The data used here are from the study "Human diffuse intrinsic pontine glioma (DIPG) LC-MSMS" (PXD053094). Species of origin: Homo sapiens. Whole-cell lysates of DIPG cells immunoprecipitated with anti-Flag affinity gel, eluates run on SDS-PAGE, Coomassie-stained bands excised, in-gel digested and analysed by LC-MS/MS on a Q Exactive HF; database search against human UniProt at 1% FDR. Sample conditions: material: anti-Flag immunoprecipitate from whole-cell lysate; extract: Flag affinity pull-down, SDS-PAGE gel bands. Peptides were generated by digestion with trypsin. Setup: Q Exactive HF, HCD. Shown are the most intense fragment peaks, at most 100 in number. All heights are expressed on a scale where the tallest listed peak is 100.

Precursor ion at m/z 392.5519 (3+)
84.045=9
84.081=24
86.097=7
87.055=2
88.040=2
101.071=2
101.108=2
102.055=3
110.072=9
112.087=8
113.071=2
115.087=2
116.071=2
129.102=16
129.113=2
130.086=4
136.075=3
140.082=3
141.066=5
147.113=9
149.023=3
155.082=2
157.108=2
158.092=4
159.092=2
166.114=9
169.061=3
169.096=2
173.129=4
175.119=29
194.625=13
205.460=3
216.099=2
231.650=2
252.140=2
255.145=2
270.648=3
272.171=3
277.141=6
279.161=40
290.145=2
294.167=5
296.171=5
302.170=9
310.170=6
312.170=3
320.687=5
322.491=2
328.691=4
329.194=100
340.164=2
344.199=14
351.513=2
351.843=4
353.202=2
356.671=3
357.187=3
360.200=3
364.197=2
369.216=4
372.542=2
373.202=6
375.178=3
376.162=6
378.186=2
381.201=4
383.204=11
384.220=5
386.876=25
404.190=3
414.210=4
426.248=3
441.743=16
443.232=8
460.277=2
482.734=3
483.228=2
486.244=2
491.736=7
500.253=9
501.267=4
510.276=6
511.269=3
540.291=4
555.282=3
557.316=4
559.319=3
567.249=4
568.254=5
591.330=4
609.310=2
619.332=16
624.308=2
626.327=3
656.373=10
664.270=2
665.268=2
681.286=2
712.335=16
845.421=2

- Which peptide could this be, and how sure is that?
  HRPVEPERR
Chance of being right: 0.90

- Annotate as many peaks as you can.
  [(175.119, "y1+"), (166.114, "y2++"), (557.316, "y4+"), (279.161, "y4++"), (441.743, "y7++"), (294.167, "b2+"), (619.332, "b5+"), (310.170, "b5++"), (845.421, "b7+"), (501.267, "b8++"), (157.108, "y1-H2O+"), (158.092, "y1-NH3+"), (443.232, "y3-NH3+"), (540.291, "y4-NH3+"), (270.648, "y4-NH3++"), (277.141, "b2-NH3+"), (414.210, "b7-H2O++"), (386.876, "precursor-NH3+++"), (383.204, "PER internal"), (84.045, "imm. E-H2O"), (102.055, "imm. E"), (110.072, "imm. H"), (112.087, "imm. R-NH3"), (129.113, "imm. R")]

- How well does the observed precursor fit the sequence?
  The error is +1.6 ppm, given a calculated m/z of 392.5513.

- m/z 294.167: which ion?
  m/z 294.167 corresponds to b2+, i.e. the first 2 residues (HR), charge 1+.

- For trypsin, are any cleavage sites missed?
  1, on the C-terminal side of R8.